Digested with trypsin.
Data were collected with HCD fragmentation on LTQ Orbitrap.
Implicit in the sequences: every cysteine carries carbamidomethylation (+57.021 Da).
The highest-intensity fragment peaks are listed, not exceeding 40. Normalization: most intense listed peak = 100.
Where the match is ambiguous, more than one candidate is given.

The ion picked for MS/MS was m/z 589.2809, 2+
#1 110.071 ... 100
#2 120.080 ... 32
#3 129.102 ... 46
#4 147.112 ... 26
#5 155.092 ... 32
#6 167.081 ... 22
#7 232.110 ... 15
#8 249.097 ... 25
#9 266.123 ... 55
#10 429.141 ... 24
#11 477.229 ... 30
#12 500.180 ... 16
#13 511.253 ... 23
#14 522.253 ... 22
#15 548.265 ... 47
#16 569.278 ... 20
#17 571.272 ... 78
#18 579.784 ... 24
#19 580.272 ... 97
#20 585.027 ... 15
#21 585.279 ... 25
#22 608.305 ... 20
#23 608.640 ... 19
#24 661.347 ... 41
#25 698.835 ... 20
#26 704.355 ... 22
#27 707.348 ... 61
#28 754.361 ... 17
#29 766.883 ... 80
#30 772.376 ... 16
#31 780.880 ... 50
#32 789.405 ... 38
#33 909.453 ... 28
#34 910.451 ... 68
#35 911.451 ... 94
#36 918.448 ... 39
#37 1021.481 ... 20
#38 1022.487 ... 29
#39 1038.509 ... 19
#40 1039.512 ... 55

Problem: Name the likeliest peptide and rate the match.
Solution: QMEGALASNEK
Match confidence: almost certain, 99%
Close rivals: -

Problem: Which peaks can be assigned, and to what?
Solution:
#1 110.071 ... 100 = ?
#2 120.080 ... 32 = ?
#3 129.102 ... 46 = y1-H2O
#4 147.112 ... 26 = y1
#5 155.092 ... 32 = ?
#6 167.081 ... 22 = ?
#7 232.110 ... 15 = a2
#8 249.097 ... 25 = ?
#9 266.123 ... 55 = y5-NH3(2+)
#10 429.141 ... 24 = b4-NH3
#11 477.229 ... 30 = y4
#12 500.180 ... 16 = b5-NH3
#13 511.253 ... 23 = ?
#14 522.253 ... 22 = ?
#15 548.265 ... 47 = y5
#16 569.278 ... 20 = ?
#17 571.272 ... 78 = ?
#18 579.784 ... 24 = ?
#19 580.272 ... 97 = parent-H2O(2+)
#20 585.027 ... 15 = ?
#21 585.279 ... 25 = ?
#22 608.305 ... 20 = ?
#23 608.640 ... 19 = ?
#24 661.347 ... 41 = y6
#25 698.835 ... 20 = ?
#26 704.355 ... 22 = ?
#27 707.348 ... 61 = ?
#28 754.361 ... 17 = ?
#29 766.883 ... 80 = ?
#30 772.376 ... 16 = y8-NH3
#31 780.880 ... 50 = ?
#32 789.405 ... 38 = y8
#33 909.453 ... 28 = ?
#34 910.451 ... 68 = ?
#35 911.451 ... 94 = ?
#36 918.448 ... 39 = y9
#37 1021.481 ... 20 = ?
#38 1022.487 ... 29 = ?
#39 1038.509 ... 19 = ?
#40 1039.512 ... 55 = ?

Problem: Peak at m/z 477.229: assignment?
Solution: m/z 477.229 is due to y4, that is, the last 4 residues (SNEK), charge 1+.

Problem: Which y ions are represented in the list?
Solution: y1, y4, y5, y6, y8 and y9.